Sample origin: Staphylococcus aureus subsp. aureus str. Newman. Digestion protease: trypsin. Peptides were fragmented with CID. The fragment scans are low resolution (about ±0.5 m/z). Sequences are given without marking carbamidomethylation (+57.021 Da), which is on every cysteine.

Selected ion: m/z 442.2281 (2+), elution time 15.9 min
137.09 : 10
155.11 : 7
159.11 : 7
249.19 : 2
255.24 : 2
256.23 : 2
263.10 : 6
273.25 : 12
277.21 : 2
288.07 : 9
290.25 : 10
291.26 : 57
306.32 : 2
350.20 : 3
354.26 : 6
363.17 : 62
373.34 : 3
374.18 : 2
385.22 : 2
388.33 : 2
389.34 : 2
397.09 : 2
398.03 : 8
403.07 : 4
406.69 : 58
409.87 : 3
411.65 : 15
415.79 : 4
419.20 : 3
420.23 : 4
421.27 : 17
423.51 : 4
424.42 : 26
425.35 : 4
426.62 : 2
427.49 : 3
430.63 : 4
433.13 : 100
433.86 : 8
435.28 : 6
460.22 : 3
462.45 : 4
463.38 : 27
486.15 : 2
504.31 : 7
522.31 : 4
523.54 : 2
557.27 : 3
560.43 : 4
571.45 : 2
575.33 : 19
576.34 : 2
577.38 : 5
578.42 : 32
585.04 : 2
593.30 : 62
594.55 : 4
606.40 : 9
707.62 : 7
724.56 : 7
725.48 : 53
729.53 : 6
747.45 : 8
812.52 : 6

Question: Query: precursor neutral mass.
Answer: The calculation (m/z − 1.00728) × 2 returns 882.442 Da.

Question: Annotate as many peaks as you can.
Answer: 291.26 [y2], 463.38 [y4], 578.42 [y5], 725.48 [y6], 363.17 [y6 2+], 812.52 [y7], 406.69 [y7 2+], 159.11 [b2], 306.32 [b3], 421.27 [b4], 593.30 [b6], 729.53 [b7], 273.25 [y2-H2O], 388.33 [y3-H2O], 389.34 [y3-NH3], 560.43 [y5-H2O], 288.07 [b3-H2O], 460.22 [b5-H2O], 575.33 [b6-H2O], 433.13 [p-H2O 2+], 576.34 [b6-H2O M+1]

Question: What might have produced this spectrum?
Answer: ASFDGDK(+8)K(+8)
Confidence: 0.99

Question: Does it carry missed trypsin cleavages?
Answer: Missed sites: 0.